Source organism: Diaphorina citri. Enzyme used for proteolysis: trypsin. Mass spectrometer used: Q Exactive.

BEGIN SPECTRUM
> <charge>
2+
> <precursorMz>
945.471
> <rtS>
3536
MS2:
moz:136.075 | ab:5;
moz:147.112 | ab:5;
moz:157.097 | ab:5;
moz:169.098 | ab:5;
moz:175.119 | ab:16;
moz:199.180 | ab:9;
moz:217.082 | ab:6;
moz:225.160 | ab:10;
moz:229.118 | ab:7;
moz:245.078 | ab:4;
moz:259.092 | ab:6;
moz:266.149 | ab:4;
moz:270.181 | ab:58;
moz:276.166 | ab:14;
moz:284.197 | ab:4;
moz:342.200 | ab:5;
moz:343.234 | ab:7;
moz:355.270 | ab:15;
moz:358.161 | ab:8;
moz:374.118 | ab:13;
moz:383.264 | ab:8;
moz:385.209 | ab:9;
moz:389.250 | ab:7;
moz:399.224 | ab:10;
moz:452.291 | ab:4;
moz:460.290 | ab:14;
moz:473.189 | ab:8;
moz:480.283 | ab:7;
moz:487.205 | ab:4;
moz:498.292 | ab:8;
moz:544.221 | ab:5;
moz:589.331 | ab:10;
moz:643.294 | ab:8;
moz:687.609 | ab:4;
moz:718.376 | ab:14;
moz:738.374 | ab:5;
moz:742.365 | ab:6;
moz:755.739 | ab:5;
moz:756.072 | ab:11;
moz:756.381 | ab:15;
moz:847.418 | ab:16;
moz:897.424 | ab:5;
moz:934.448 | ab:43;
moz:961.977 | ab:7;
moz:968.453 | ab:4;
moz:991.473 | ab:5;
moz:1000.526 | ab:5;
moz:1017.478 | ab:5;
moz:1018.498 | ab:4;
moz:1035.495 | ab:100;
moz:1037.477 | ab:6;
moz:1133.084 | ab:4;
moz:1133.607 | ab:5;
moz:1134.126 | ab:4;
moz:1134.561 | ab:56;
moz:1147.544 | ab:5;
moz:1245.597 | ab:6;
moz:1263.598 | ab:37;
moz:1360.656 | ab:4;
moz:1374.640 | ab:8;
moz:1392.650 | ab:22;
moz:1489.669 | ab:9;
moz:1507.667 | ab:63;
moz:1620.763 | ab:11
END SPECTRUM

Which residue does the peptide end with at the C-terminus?
The residue is arginine (R).

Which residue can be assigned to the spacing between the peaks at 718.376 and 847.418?
A gap of 129.042 fits glutamate (E), residue mass 129.043.

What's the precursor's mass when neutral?
Applying (m/z − 1.00728) × 2 yields 1888.927 Da.

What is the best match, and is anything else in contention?
VGLIDEEVTSEEEAITR
Estimated confidence: 99%

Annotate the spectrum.
b2 157.097
y1 175.119
int SE 217.082
int ID 229.118
int DE 245.078
int EE 259.092
b3 270.181
y2 276.166
int GLI 284.197
int LID 342.200
a4 355.270
int IDE 358.161
int DEE 374.118
b4 383.264
y3 389.250
int GLID 399.224
y4 460.290
int DEEV 473.189
b5-H2O 480.283
int IDEE 487.205
b5 498.292
y5 589.331
y6 718.376
b7-H2O 738.374
b7 756.381
y7 847.418
y8 934.448
y9-H2O 1017.478
y9 1035.495
y10 1134.561
y11-H2O 1245.597
y11 1263.598
y12-H2O 1374.640
y12 1392.650
y13-H2O 1489.669
y13 1507.667
y14 1620.763

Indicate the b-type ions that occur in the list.
b2, b3, b4, b5 and b7.

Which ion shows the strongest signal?
The peak at m/z 1035.495 is y9: the last 9 residues (TSEEEAITR), charge 1+.

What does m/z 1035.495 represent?
That peak, m/z 1035.495, is y9: the last 9 residues (TSEEEAITR), charge 1+.

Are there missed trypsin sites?
The peptide contains none.